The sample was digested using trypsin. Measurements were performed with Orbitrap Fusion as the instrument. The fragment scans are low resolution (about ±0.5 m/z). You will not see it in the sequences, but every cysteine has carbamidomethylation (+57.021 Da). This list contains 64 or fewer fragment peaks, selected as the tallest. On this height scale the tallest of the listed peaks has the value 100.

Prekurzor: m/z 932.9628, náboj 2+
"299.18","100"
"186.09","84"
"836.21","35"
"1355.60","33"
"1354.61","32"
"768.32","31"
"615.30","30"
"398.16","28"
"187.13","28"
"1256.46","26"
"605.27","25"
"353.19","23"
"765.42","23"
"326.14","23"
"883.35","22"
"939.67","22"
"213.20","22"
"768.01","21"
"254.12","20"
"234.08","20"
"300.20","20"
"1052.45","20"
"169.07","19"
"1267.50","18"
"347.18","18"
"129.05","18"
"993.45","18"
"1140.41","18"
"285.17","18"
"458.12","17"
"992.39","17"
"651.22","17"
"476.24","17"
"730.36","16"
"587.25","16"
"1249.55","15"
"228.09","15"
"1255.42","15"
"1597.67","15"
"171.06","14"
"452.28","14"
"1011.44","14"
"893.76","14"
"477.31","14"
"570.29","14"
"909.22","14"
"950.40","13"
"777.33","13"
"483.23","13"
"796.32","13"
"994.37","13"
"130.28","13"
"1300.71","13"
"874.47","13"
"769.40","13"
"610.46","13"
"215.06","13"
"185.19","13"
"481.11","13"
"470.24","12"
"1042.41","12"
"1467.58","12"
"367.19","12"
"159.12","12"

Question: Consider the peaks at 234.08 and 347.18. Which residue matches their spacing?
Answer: The separation is 113.10, consistent with leucine or isoleucine (L/I) at residue mass 113.08.

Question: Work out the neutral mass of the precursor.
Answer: Applying (m/z − 1.00728) × 2 yields 1863.911 Da.

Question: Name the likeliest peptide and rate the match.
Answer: GQIVIVDEQDYEELSK 0.99

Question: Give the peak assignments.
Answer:
y2: 234.08
y3: 347.18
y4: 476.24
y5: 605.27
y6: 768.32
y7: 883.35
y8: 1011.44
y9: 1140.41
y10: 1255.42
y11: 1354.61
y12: 1467.58
b2: 186.09
b3: 299.18
b4: 398.16
b6: 610.46
y1-H2O: 129.05
y4-H2O: 458.12
y5-H2O: 587.25
y8-H2O: 993.45
b2-NH3: 169.07
a5: 483.23
y6 13C: 769.40
y11 13C: 1355.60

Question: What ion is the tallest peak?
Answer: The ion b3 gives the peak at m/z 299.18; it corresponds to the first 3 residues (GQI), charge 1+.

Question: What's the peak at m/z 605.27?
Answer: Identity of m/z 605.27: y5 - the last 5 residues (EELSK), charge 1+.

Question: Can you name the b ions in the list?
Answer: b2, b3, b4 and b6.